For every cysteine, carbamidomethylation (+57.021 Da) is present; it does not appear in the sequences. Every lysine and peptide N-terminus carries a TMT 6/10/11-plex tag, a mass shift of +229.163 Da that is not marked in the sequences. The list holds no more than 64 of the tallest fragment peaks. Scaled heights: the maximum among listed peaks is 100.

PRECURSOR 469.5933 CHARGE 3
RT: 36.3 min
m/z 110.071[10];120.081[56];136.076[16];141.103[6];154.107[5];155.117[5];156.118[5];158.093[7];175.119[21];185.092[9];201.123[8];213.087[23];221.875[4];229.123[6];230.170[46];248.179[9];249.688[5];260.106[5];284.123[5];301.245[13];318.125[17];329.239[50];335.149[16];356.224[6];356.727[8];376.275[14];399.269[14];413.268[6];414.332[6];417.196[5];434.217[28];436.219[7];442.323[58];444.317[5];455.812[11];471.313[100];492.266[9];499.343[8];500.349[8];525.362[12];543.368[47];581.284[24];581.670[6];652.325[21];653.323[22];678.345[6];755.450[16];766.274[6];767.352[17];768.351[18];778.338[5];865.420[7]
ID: VLTPDAFVCR
Est. probability: 99%
Could also be: none in contention
PTMs: only the fixed ones
Theoretical neutral mass: 1405.7591 Da
Precursor mass error: -0.7 ppm
Intensity explained: 59%
Species: Homo sapiens
Precursor neutral mass: 1405.758 Da
Annotated peaks: y1 = 175.119, y2 = 335.149, y3 = 434.217, y4 = 581.284, y5 = 652.325, y6 = 767.352, b1 = 329.239, b2 = 442.323, b3 = 543.368, b5 = 755.450, y1-NH3 = 158.093, y2-NH3 = 318.125, y3-NH3 = 417.196, b3-H2O = 525.362, a1 = 301.245, a2 = 414.332, int. PD-CO = 185.092, int. PD = 213.087, int. VC = 260.106, int. PDA = 284.123, imm F = 120.081, tag ion = 230.170

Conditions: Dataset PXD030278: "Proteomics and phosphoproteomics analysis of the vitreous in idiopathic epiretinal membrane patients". Sample from Homo sapiens. The proteins were cleaved with trypsin. Peptides were fragmented with HCD and the spectra were recorded on Orbitrap Exploris 480.